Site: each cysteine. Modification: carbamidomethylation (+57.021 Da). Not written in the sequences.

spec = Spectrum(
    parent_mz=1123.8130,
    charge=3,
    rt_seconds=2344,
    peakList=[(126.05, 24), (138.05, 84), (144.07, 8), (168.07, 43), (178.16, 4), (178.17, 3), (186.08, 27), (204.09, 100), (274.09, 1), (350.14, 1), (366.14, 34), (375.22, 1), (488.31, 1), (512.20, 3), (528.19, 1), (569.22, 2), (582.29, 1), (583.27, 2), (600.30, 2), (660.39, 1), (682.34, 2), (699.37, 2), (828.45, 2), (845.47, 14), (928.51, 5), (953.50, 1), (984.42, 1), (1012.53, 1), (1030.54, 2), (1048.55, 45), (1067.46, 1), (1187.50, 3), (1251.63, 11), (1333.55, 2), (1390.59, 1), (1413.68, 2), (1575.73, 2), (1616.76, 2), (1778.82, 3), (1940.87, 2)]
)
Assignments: {"y_3 +EVK": 375.22, "y_4 +I": 488.31, "y_6 +AT": 660.39, "b_6": 600.30, "b_7 +V": 699.37, "b_6-18": 582.29, "b_6-17": 583.27, "b_7-17": 682.34, "HexNAc fragment oxonium": 138.05, "HexNAc fragment oxonium": 144.07, "HexNAc-2H2O oxonium": 168.07, "HexNAc-H2O oxonium": 186.08, "HexNAc oxonium": 204.09, "HexHexNAc oxonium": 366.14, "HexHexNAcFuc oxonium": 512.20, "Hex2HexNAc oxonium": 528.19, "Y0": 845.47, "Y1": 1048.55, "Y2": 1251.63, "Y3": 1413.68, "Y4": 1575.73}
Sequence: ANATIEVK plus an N-glycan near 2524 Da; its composition is open
Conf.: probable, 90%

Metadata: Experimental condition: organism: Mus musculus; material: brain; treatment: untreated; extract: C18 desalting, MAX then HILIC glycopeptide enrichment. The peptides result from digestion with trypsin. The spectra come from Orbitrap Fusion Lumos, and fragmentation was by HCD.